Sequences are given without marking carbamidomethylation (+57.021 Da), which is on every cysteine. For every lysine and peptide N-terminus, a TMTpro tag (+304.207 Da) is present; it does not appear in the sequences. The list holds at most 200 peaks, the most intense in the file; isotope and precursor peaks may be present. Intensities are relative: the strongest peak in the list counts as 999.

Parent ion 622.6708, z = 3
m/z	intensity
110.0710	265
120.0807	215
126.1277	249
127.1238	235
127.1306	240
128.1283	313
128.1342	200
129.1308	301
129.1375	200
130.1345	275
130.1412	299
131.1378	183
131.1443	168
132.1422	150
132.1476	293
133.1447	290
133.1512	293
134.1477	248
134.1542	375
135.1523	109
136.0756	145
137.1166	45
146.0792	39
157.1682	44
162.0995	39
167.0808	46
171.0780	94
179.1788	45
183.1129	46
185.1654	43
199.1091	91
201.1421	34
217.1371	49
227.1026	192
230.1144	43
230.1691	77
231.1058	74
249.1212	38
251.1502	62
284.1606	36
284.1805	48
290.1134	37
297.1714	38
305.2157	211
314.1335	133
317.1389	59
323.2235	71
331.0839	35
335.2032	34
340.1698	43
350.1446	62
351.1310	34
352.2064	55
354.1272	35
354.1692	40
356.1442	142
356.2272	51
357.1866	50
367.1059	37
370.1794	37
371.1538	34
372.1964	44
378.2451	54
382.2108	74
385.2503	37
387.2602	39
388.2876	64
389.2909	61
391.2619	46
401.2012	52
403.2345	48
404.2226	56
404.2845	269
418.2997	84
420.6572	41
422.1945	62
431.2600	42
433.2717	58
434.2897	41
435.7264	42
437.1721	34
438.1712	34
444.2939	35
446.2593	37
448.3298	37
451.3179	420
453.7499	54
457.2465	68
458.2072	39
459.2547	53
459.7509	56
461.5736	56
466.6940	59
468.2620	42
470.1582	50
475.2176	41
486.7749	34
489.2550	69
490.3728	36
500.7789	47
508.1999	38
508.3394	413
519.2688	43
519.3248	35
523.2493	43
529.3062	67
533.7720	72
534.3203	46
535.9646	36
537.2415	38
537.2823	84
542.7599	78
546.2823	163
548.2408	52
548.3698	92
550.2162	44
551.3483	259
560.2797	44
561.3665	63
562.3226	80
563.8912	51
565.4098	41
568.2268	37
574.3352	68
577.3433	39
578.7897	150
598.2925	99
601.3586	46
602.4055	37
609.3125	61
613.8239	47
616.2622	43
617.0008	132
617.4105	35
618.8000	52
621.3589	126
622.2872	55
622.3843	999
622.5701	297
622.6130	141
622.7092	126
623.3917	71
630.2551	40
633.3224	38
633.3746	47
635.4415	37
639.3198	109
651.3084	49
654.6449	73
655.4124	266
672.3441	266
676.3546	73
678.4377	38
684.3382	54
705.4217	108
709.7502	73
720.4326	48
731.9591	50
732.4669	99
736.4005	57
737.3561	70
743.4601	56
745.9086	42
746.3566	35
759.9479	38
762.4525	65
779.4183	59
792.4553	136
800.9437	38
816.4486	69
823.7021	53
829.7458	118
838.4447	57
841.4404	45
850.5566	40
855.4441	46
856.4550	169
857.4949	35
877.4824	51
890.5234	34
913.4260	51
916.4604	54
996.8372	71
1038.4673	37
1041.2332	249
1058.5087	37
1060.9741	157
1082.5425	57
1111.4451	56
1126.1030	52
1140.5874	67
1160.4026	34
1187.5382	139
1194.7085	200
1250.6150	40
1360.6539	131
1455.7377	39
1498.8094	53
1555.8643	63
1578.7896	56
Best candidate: VFAM(+15.99)SPEEFGK (99%)
Precursor error: +0.8 ppm; Matched intensity: 40%; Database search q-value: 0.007; Protein: Dematin (DMTN, Q08495); Location: 379-389; Taxon: Homo sapiens; Neutral mass: 1864.991 Da
Peak identities: 451.3179 = y(1) | 508.3394 = y(2) | 134.1542 = reporter | 128.1283 = reporter | 129.1308 = reporter | 130.1412 = reporter | 132.1476 = reporter | 133.1512 = reporter | 133.1447 = reporter | 130.1345 = reporter | 404.2845 = b(1) | 655.4124 = y(3) | 551.3483 = b(2) | 126.1277 = reporter | 134.1477 = reporter | 127.1306 = reporter | 127.1238 = reporter | 120.0807 = immonium F | 305.2157 = whole tag | 128.1342 = reporter | 129.1375 = reporter | 131.1378 = reporter | 856.4550 = b(5) | 131.1443 = reporter | 132.1422 = reporter | 356.1442 = internal PEE | 792.4553 = b(5)-CH4SO | 314.1335 = internal SPE | 617.0008 = precursor-NH3^3 | 135.1523 = reporter | 705.4217 = b(4)-CH4SO | 457.2465 = y(5)^2 | 838.4447 = b(5)-H2O | 1082.5425 = b(7) | 434.2897 = y(1)-NH3

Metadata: Sample organism: Homo sapiens. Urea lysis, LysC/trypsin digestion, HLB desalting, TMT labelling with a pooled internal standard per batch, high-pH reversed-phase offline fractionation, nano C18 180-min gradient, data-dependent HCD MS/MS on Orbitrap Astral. Recorded for this sample: run type: fraction series; material: spinal cord tissue; extract: high-pH reversed-phase peptide fraction; fraction: 06. The sample was digested using trypsin. Recorded with HCD fragmentation (instrument: Orbitrap Astral).